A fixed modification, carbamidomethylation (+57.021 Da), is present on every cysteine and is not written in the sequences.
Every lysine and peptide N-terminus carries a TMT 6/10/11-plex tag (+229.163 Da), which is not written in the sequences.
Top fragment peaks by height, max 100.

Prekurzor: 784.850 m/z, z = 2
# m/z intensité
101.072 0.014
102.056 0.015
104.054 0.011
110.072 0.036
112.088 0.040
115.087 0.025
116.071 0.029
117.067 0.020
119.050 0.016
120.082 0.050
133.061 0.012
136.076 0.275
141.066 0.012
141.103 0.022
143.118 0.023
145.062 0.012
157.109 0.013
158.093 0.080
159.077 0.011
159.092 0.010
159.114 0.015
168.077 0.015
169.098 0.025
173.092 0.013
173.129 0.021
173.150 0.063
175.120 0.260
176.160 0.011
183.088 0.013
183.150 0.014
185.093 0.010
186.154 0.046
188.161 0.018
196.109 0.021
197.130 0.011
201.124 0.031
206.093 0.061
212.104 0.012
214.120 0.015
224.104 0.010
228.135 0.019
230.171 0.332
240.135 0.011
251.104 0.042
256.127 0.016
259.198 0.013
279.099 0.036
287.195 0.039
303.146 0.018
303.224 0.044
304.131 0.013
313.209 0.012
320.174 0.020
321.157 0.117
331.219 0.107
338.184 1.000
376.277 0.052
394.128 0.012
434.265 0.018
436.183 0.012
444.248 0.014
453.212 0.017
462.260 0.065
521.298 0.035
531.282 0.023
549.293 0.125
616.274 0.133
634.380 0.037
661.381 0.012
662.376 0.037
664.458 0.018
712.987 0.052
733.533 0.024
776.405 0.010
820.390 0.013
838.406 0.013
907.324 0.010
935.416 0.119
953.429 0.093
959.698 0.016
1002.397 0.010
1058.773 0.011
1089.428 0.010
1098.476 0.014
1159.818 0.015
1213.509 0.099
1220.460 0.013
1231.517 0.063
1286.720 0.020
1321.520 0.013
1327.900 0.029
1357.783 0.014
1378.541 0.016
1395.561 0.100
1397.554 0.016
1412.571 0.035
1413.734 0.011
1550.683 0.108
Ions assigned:
y1 +R: 175.120
y2 +Y: 338.184
y3 +D: 453.212
y4 +Y: 616.274
b1 +T: 331.219
b5: 838.406
b6 +D: 953.429
b8 +YD: 1231.517
y1-H2O: 157.109
y1-NH3: 158.093
y2-H2O: 320.174
y2-NH3: 321.157
y3-NH3: 436.183
b5-H2O: 820.390
b6-H2O: 935.416
b7-H2O: 1098.476
b8-H2O: 1213.509
a1: 303.224
internal-SI-CO: 173.129
internal-SI: 201.124
internal-DY-CO: 251.104
internal-DY: 279.099
internal-DYD: 394.128
immonium M: 104.054
immonium R-NH3: 112.088
immonium Y: 136.076
cleaved tag: 230.171
Candidate sequences: {"TM(ox)SICDYDYR": "99%"}
Molecular formula: C63[13C]4H102N15[15N]O23S2
Monoisotopic mass: 1567.6850 Da
Matched intensity: 63%
Backbone bonds with an ion: 6 of 9
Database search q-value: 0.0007
Protein: ATP-dependent Clp protease ATP-binding subunit (clpC2, Q0K1F3)
Location: 27-36
Taxon: Cupriavidus necator
Neutral mass: 1567.685 Da

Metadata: Species: Cupriavidus necator H16. The proteins had been digested by trypsin. Note that the instrument was Q Exactive. Fragments with a clear isotope pattern were recalculated as singly charged ions.